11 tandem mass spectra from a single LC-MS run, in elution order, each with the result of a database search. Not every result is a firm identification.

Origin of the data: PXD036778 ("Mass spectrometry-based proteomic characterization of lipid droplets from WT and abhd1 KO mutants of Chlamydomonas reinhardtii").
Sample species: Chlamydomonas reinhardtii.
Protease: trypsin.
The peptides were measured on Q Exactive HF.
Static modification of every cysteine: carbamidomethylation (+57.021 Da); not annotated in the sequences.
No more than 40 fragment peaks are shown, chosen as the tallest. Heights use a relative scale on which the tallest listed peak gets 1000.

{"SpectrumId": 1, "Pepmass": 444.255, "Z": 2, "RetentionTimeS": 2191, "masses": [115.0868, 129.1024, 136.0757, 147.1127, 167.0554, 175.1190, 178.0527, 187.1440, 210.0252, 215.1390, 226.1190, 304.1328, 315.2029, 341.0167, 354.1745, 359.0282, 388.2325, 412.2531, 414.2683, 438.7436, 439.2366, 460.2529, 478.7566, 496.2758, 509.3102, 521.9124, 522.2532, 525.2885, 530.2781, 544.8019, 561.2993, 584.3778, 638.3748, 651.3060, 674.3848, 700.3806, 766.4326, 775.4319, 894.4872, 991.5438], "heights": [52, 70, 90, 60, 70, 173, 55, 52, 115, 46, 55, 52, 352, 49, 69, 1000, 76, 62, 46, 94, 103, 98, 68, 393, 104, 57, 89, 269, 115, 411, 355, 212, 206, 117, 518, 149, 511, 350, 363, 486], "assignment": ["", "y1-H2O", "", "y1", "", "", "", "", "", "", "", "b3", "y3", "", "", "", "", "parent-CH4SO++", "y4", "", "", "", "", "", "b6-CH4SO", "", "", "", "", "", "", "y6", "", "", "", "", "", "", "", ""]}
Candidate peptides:
1. M(+15.99)GVGLVPAK [strong, 90%]
Intensity explained: 13%
Cleavages seen: 4 of 8
Precursor neutral mass: 886.495 Da
Residues the ladder does not order: M1-V3, G4-L5, P7-A8

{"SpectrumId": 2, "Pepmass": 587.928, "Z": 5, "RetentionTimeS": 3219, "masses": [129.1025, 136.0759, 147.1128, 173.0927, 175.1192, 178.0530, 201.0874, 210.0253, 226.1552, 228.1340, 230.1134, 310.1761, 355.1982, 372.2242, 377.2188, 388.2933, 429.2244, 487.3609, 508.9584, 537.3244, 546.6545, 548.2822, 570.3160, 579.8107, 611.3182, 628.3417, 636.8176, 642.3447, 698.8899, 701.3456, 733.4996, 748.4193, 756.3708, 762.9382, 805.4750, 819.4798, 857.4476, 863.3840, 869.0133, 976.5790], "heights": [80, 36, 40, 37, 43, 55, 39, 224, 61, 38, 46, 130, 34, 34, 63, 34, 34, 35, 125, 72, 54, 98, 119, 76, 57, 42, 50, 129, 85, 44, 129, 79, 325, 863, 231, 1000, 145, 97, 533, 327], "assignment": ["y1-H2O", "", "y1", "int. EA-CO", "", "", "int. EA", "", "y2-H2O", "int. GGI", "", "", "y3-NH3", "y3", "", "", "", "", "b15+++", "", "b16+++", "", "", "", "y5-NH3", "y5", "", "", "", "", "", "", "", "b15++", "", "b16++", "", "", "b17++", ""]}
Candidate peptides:
1. KLPKPEAAPRPPQGGIVLSENQQQQPK [weak, 60%]
Precursor neutral mass: 2934.604 Da

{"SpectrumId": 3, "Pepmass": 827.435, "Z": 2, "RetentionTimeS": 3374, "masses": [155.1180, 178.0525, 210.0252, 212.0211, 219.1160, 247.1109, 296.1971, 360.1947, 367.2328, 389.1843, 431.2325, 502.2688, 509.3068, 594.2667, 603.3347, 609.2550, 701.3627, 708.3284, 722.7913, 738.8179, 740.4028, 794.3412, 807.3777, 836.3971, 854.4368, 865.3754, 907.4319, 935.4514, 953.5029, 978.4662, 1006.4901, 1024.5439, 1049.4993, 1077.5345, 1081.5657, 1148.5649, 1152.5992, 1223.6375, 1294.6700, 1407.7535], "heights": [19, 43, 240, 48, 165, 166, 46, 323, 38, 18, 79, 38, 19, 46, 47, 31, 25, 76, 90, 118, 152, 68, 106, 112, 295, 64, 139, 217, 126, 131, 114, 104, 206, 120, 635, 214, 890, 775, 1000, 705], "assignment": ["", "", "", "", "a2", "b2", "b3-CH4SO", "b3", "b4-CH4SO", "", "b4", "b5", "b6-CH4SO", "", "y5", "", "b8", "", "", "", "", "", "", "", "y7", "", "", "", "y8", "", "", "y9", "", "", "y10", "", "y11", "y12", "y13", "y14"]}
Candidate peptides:
1. M(+15.99)VLAAAGAVNHDELVK [very strong, 99%]
Intensity explained: 70%
Cleavages seen: 9 of 15
Precursor neutral mass: 1652.855 Da
Residues the ladder does not order: M1-V2, N10-H11, D12-K16

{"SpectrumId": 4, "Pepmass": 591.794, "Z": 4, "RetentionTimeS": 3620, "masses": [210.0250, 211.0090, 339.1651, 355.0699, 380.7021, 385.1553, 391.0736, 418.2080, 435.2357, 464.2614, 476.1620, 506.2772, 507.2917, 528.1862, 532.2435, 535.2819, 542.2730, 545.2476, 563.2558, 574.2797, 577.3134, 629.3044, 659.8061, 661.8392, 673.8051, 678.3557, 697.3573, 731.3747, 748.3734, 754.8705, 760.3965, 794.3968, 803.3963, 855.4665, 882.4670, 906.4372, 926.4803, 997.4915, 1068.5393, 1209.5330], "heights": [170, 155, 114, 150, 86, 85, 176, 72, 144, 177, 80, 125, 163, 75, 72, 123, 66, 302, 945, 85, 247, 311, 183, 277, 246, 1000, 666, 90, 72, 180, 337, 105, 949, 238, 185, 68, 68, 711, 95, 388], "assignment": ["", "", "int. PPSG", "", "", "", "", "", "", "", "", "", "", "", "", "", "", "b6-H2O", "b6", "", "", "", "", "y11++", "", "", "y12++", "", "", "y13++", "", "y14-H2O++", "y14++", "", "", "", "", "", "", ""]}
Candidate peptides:
1. HSPPSGPVPDAPDAERVEEHLK [weak, 60%]
Precursor neutral mass: 2363.147 Da

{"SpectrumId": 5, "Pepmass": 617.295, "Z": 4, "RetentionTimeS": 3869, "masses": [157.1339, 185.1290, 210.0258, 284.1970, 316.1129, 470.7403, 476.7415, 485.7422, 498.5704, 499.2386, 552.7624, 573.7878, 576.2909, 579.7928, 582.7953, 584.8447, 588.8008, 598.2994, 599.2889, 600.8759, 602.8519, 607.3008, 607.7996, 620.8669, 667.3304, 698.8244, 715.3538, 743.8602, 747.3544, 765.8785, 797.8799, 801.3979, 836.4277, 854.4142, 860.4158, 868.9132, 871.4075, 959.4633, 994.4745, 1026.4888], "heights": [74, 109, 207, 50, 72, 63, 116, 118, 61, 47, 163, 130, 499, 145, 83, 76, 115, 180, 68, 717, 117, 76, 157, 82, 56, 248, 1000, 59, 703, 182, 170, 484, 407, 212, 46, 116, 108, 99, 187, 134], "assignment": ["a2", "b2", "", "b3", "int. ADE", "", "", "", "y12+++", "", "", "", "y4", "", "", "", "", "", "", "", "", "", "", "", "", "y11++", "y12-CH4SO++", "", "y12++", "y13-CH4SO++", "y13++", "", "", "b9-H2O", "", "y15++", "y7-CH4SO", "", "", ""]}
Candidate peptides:
1. ALVMADEAATPYAARPM(+15.99)DHYTR [strong, 90%]
Intensity explained: 47%
Cleavages seen: 7 of 21
Precursor neutral mass: 2465.151 Da
Residues the ladder does not order: A1-L2, M4-E7, Y12-D18, H19-R22

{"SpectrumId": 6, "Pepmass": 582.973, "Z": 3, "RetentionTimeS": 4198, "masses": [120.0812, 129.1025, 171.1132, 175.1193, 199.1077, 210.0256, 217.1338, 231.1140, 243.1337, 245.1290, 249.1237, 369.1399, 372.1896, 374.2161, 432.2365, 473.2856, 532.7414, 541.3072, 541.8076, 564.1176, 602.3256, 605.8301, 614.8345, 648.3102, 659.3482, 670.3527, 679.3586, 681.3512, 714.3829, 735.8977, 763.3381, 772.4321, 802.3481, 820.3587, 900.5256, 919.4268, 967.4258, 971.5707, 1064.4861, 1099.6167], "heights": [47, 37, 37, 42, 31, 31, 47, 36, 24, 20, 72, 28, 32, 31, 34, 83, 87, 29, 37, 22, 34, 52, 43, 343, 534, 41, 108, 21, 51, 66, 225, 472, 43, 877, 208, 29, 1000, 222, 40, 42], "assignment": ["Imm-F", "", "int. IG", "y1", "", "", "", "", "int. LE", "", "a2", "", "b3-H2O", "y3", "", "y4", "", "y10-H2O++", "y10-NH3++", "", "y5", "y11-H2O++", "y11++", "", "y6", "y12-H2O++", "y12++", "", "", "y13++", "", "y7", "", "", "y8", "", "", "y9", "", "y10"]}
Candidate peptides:
1. EFLEEQAKIGEVAQR [very strong, 99%]
Intensity explained: 43%
Cleavages seen: 12 of 14
Precursor neutral mass: 1745.897 Da
Residues the ladder does not order: E1-F2, A13-Q14
Probable co-eluting peptide: TPFGDSEAWR, 2+, precursor 583.27. Ions: 199.1077 (b2), 432.2365 (y3), 648.3102 (y5), 763.3381 (y6), 820.3587 (y7), 967.4258 (y8), 1064.4861 (y9)

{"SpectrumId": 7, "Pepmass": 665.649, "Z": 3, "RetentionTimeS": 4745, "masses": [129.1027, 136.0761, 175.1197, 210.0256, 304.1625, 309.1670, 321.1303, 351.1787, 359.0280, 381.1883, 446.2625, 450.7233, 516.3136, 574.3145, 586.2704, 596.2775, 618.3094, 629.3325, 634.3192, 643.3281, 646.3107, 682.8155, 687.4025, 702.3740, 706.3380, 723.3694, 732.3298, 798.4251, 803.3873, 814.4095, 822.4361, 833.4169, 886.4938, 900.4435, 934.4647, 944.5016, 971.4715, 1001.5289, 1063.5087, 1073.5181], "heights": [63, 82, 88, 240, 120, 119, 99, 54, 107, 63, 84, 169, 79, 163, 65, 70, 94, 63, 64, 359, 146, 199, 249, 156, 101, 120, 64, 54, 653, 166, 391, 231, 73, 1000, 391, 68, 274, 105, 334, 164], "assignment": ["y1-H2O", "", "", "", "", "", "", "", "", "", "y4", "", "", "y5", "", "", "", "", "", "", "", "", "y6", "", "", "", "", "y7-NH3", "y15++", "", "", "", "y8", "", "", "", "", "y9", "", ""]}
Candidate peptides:
1. SSSQM(+15.99)SAGELDAQLQAVEK [strong, 90%]
Intensity explained: 20%
Cleavages seen: 6 of 18
Precursor neutral mass: 1993.925 Da
Residues the ladder does not order: S1-Q4, M5-L10, A12-Q13, A16-K19
Probable co-eluting peptide: GFDAGANVYQAPPSSLDER, 3+, precursor 665.31. Ions: 175.1197 (y1), 304.1625 (y2), 706.3380 (y6), 732.3298 (b8), 900.4435 (y8), 971.4715 (y9)

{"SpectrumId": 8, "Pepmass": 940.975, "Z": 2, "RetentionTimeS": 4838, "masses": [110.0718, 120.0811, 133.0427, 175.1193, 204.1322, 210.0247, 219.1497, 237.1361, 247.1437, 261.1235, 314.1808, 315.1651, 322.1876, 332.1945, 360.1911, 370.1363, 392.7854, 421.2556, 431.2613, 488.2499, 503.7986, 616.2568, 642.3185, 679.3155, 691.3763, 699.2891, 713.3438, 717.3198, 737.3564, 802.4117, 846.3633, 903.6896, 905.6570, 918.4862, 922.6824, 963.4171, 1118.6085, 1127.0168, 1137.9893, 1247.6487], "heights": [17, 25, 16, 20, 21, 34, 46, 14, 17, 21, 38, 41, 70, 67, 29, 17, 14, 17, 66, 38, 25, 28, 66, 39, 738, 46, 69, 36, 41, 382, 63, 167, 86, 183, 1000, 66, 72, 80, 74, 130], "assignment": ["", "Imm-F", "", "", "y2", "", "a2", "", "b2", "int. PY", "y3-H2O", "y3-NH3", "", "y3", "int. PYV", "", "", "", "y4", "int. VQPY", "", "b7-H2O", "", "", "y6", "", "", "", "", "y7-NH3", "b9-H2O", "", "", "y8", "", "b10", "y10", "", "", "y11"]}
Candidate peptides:
1. VFGGGSEETVVQPYVQGK [strong, 90%]
Intensity explained: 51%
Cleavages seen: 8 of 17
Precursor neutral mass: 1879.935 Da
Residues the ladder does not order: V1-F2, G3-E7, T9-V10, V11-Q12, P13-Y14, G17-K18

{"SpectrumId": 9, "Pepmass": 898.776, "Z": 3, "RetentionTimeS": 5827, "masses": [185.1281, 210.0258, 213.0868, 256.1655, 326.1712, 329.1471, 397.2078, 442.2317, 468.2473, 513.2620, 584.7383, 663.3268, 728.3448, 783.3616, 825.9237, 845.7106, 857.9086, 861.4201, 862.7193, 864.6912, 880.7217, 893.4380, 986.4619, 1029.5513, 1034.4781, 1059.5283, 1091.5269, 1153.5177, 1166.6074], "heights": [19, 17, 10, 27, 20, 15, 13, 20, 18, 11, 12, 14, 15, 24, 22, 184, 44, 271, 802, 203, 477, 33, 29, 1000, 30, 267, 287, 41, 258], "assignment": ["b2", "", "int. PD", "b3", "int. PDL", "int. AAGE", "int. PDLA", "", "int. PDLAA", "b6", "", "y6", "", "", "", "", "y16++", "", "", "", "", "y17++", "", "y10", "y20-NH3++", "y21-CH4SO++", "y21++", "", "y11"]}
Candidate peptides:
1. LAAAGEPDLAAGCM(+15.99)ALHPGLVCTGVAR [strong, 90%]
Intensity explained: 49%
Cleavages seen: 8 of 26
Precursor neutral mass: 2693.306 Da
Residues the ladder does not order: L1-A2, A4-E6, P7-A10, G12-L16, P18-V21, C22-R27

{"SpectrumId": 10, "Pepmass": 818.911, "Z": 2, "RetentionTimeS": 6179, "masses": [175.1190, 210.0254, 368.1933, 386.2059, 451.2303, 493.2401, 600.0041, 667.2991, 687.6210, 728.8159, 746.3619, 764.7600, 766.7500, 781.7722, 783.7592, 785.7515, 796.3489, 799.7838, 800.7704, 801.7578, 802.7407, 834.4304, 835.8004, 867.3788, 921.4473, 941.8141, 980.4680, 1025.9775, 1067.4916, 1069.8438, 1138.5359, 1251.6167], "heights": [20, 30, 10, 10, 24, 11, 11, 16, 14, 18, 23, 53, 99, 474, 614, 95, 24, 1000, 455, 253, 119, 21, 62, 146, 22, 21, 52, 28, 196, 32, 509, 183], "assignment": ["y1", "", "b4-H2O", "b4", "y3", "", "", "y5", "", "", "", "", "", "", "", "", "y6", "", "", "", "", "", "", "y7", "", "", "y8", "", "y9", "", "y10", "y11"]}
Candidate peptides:
1. IGSQIASLAETDFER [very strong, 99%]
Intensity explained: 26%
Cleavages seen: 9 of 14
Precursor neutral mass: 1635.807 Da
Residues the ladder does not order: I1-Q4, T11-D12, F13-E14

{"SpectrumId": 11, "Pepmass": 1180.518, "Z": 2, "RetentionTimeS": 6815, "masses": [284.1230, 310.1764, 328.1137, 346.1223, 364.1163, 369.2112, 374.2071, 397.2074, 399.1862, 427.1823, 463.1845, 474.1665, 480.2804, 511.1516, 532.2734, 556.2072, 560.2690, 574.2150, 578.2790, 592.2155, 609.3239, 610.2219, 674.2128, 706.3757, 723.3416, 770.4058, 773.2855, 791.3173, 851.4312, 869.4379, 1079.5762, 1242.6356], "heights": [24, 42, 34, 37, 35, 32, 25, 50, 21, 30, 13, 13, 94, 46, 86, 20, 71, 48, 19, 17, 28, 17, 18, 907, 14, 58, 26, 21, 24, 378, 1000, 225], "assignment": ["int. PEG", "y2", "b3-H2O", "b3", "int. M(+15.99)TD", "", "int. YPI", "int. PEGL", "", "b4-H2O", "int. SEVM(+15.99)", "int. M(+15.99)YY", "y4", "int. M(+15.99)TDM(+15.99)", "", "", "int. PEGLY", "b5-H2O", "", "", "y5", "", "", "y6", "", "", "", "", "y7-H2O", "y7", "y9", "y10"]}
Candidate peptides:
1. ESEVM(+15.99)TDM(+15.99)YYPIYPEGLYK [strong, 90%]
Intensity explained: 90%
Cleavages seen: 8 of 18
Precursor neutral mass: 2359.021 Da
Residues the ladder does not order: E1-E3, V4-Y9, P11-I12, G16-L17, Y18-K19